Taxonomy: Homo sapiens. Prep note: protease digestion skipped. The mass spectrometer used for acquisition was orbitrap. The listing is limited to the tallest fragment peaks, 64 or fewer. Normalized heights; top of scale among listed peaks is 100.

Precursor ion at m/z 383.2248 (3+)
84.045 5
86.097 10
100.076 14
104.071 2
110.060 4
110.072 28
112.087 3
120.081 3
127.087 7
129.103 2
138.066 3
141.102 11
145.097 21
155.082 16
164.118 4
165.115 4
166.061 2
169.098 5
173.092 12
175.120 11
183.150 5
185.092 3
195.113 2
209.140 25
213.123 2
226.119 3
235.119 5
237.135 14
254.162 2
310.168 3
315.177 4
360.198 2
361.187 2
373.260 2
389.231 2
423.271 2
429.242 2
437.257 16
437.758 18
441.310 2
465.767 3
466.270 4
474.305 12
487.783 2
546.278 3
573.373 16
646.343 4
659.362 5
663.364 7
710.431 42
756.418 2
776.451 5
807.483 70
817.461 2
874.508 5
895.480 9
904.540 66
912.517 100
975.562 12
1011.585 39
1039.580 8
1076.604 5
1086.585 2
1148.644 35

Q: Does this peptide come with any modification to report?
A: No reportable modification.

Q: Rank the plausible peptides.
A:
1. ATAPPHVTVVR | 99%

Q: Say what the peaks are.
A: 110.072 imm. H, 112.087 imm. R-NH3, 141.102 int AP-CO, 145.097 a(2), 155.082 b(2)-H2O, 169.098 int AP, 173.092 b(2), 175.120 y(1), 195.113 int PP, 209.140 int HV-CO, 226.119 b(3)-H2O, 235.119 int PH, 237.135 int HV, 373.260 y(3), 474.305 y(4), 573.373 y(5), 710.431 y(6), 807.483 y(7), 904.540 y(8), 975.562 y(9)

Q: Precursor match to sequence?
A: Computed m/z 383.2243, giving +1.4 ppm error.

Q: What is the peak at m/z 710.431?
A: The peak at m/z 710.431 comes from y(6), that is, the last 6 residues (HVTVVR), charge 1+.